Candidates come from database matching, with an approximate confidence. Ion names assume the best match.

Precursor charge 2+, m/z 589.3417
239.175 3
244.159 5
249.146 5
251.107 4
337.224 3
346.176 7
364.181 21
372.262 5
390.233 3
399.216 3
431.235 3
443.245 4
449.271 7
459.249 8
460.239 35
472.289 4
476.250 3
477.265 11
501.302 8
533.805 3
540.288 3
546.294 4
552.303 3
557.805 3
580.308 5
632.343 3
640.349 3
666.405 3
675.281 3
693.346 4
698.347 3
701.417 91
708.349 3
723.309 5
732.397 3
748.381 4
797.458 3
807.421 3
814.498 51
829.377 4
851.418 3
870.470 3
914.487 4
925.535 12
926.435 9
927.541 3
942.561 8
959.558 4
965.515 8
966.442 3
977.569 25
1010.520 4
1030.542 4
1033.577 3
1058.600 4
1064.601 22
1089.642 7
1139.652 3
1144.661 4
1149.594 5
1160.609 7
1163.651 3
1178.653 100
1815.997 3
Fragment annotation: b3-H2O (346.176), b3 (364.181), y3 (372.262), a4 (449.271), b8-NH3^2 (459.249), b4 (477.265), y4 (501.302), y6 (701.417), y7 (814.498), y8-H2O (959.558), y8 (977.569), y9 (1064.601)
Leading candidate: LSYLLSEKPK 99%
Elemental formula: C55H92N12O16
Calculated monoisotopic mass: 1176.6754 Da
Precursor error: -5.6 ppm
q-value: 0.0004
Organism: Mus musculus

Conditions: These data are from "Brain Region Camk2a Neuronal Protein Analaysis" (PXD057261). Organism of origin: Mus musculus. The sample: extract: BONCAT-labelled protein enrichment (DBCO beads). The proteins underwent trypsin digestion. Tandem mass spectra were obtained on timsTOF Pro.